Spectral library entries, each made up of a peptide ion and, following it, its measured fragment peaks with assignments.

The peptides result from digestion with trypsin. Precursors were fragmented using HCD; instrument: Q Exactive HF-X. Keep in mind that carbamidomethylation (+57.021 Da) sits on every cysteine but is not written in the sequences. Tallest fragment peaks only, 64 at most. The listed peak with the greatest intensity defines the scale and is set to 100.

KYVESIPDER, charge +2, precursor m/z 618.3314
101.073 : 32; 101.109 : 6 a1+; 102.057 : 7 immonium E; 110.073 : 10; 129.104 : 100
130.088 : 5; 136.078 : 12 immonium Y; 147.115 : 12; 157.136 : 64; 173.131 : 9
175.122 : 17 y1+; 183.152 : 7; 185.131 : 26; 187.074 : 8; 201.126 : 6
215.142 : 14; 218.153 : 14; 227.106 : 7; 230.118 : 6; 239.118 : 5
242.153 : 6; 247.147 : 12; 274.160 : 5 b2-H2O+; 275.141 : 7 b2-NH3+; 292.169 : 13 b2+
298.107 : 6; 300.948 : 6; 304.166 : 88 y2+; 313.192 : 6; 315.133 : 8
326.176 : 8 internal IPD; 329.188 : 5; 347.197 : 9; 368.685 : 21; 373.227 : 6 b3-H2O+
390.173 : 5; 391.239 : 10 b3+; 489.219 : 5; 510.264 : 15; 516.249 : 23 y4+
516.743 : 22; 519.217 : 10; 590.257 : 9; 600.249 : 5; 609.329 : 10
609.816 : 14 parent-NH3++; 629.331 : 6 y5+; 691.343 : 10; 716.367 : 25 y6+; 720.406 : 10 b6+
736.362 : 66; 792.395 : 19; 845.412 : 30 y7+; 865.410 : 5; 891.467 : 6
906.414 : 6; 922.429 : 37; 932.487 : 14 b8+; 944.482 : 57 y8+; 992.513 : 10
1033.460 : 14; 1050.497 : 6; 1051.482 : 12; 1107.548 : 34 y9+
Confidence: 0.90

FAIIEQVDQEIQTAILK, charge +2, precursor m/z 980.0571
120.083 : 6 immonium F; 129.104 : 21 y1-H2O+; 136.078 : 6; 147.115 : 8 y1+; 199.184 : 5
200.142 : 6; 219.116 : 17 b2+; 227.179 : 5; 233.133 : 8; 243.138 : 5
244.169 : 23; 260.202 : 7 y2+; 261.127 : 10; 276.069 : 30; 285.160 : 19
287.180 : 5; 300.940 : 19; 326.177 : 9; 332.201 : 27 b3+; 371.145 : 5
371.198 : 5 internal IEQ; 372.267 : 7; 373.282 : 5 y3+; 389.155 : 19; 397.214 : 7
443.305 : 5; 444.316 : 5; 457.221 : 5; 461.247 : 7; 489.242 : 11
510.299 : 4; 541.253 : 6; 542.238 : 7; 545.373 : 7 y5+; 559.264 : 7
560.280 : 7; 627.323 : 7; 645.369 : 5; 673.365 : 6; 789.394 : 5
818.448 : 5; 898.491 : 16; 915.576 : 4; 971.024 : 9; 1043.618 : 7 y9+
1135.589 : 100; 1136.074 : 36; 1158.653 : 17 y10+; 1159.641 : 8; 1171.640 : 5
1192.125 : 8; 1200.601 : 8; 1220.647 : 49; 1221.134 : 23; 1257.722 : 11 y11+
1277.179 : 13; 1285.674 : 6; 1286.674 : 13 b11+; 1385.780 : 7 y12+; 1399.773 : 6
1470.808 : 8; 1514.829 : 9 y13+; 1562.826 : 5; 1698.922 : 5
Confidence: 0.99

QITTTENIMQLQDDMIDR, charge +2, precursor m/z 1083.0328
111.046 : 7; 120.083 : 6; 133.088 : 34; 155.073 : 7; 173.131 : 10
175.122 : 21 y1+; 177.115 : 9; 183.152 : 8; 197.131 : 7; 201.127 : 8
211.147 : 7; 214.158 : 22 a2+; 242.153 : 12 b2+; 243.126 : 7; 272.176 : 11
288.160 : 6; 290.149 : 8 y2+; 326.175 : 7 b3-NH3+; 327.135 : 7; 387.157 : 7
409.214 : 6; 474.202 : 6; 510.258 : 9; 534.277 : 9 y4+; 611.270 : 10
639.308 : 6; 644.830 : 34; 649.305 : 9 y5+; 682.307 : 13; 688.425 : 16
701.373 : 100; 723.400 : 18; 764.336 : 12 y6+; 766.917 : 14; 795.392 : 11
802.465 : 8; 884.449 : 12 b8-NH3+; 890.488 : 17; 892.394 : 16 y7+; 906.468 : 6
923.453 : 6; 933.510 : 7; 994.538 : 6; 1005.482 : 20 y8+; 1019.542 : 11
1062.561 : 7; 1074.025 : 15 parent-H2O++; 1133.543 : 14 y9+; 1143.598 : 6; 1146.080 : 76
1147.053 : 18; 1191.598 : 8; 1235.656 : 7; 1250.586 : 7; 1264.583 : 34 y10+
1368.692 : 8; 1377.674 : 8 y11+; 1401.714 : 14 b12+; 1491.708 : 11 y12+; 1496.758 : 7
1514.842 : 27; 1516.792 : 10; 1609.837 : 6; 1620.760 : 6 y13+
Confidence: 0.99

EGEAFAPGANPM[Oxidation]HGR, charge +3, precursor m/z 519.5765
102.057 : 15 a1+; 120.083 : 18 immonium F; 129.104 : 12; 130.052 : 10; 136.077 : 3
141.068 : 4; 141.104 : 3 internal AP-CO; 147.115 : 2; 155.084 : 11 internal PG; 157.135 : 3
159.078 : 3 a2+; 169.063 : 14 b2-H2O+; 169.099 : 3 internal AP; 175.121 : 3 y1+; 187.074 : 8 b2+
191.121 : 11 internal AF-CO; 201.090 : 11 internal EA; 217.398 : 2; 219.116 : 11 internal AF; 226.122 : 10 internal APG
232.144 : 5 y2+; 258.112 : 4 internal GEA; 270.112 : 8; 295.144 : 2; 297.159 : 3 internal APGA
298.108 : 31 b3-H2O+; 300.955 : 3; 307.151 : 5 y5++; 312.169 : 3; 316.119 : 5 b3+
318.157 : 6; 323.139 : 16; 330.149 : 3; 340.166 : 11 internal PGAN; 341.150 : 5
351.134 : 5; 364.174 : 3 y6++; 369.147 : 33 b4-H2O+; 369.202 : 5 y3+; 399.691 : 3 y7++
411.204 : 3; 428.205 : 7 y8++; 436.217 : 3; 444.732 : 26 y9-CH4SO++; 468.219 : 7 y9-NH3++
476.731 : 100 y9++; 480.252 : 10 y10-CH4SO++; 488.221 : 5; 503.739 : 3 y10-NH3++; 512.250 : 27 y10++
516.217 : 7 b5-H2O+; 549.297 : 15 y5-CH4SO+; 613.297 : 23 y5+; 663.339 : 5 y6-CH4SO+; 682.310 : 2
727.339 : 8 y6+; 734.381 : 2 y7-CH4SO+; 791.404 : 6 y8-CH4SO+; 798.377 : 4 y7+; 810.385 : 5
854.396 : 3; 855.406 : 9 y8+; 888.462 : 6 y9-CH4SO+; 952.457 : 10 y9+
Confidence: 0.99

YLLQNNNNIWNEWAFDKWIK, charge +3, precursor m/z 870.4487
101.073 : 8 immonium Q; 120.083 : 17 immonium F; 129.104 : 20 y1-H2O+; 130.067 : 11; 130.088 : 15 y1-NH3+
131.120 : 7; 133.088 : 12; 136.078 : 71 immonium Y; 147.115 : 38 y1+; 159.094 : 38 immonium W
171.152 : 9; 175.122 : 8; 185.168 : 8; 199.184 : 13 internal LL-CO; 201.126 : 9
227.179 : 8 internal LL; 242.154 : 18 internal LQ; 249.163 : 100 a2+; 260.201 : 14 y2+; 272.176 : 8
277.159 : 89 b2+; 300.922 : 24; 328.193 : 7; 390.245 : 9 b3+; 407.272 : 11
419.101 : 7; 441.206 : 9; 446.285 : 12 y3+; 448.190 : 7; 462.141 : 10
474.209 : 27; 570.272 : 7; 574.384 : 12 y4+; 681.312 : 9; 720.417 : 12
758.921 : 8; 761.892 : 9 y11++; 797.489 : 11; 836.480 : 11 y6+; 849.459 : 36
872.317 : 6; 875.962 : 8; 907.527 : 19 y7+; 908.513 : 7; 942.477 : 10
956.469 : 7 b8-H2O+; 962.536 : 23; 966.419 : 7; 974.494 : 8 b8+; 989.504 : 10 y15++
1038.012 : 7 y16-NH3++; 1046.515 : 23 y16++; 1091.566 : 11; 1093.607 : 16 y8+; 1094.588 : 8
1102.036 : 20 y17-NH3++; 1110.549 : 12 y17++; 1111.066 : 11; 1167.099 : 16 y18++; 1222.655 : 12 y9+
1336.693 : 12 y10+; 1337.678 : 7; 1522.779 : 14 y11+; 1533.593 : 7
Confidence: 0.99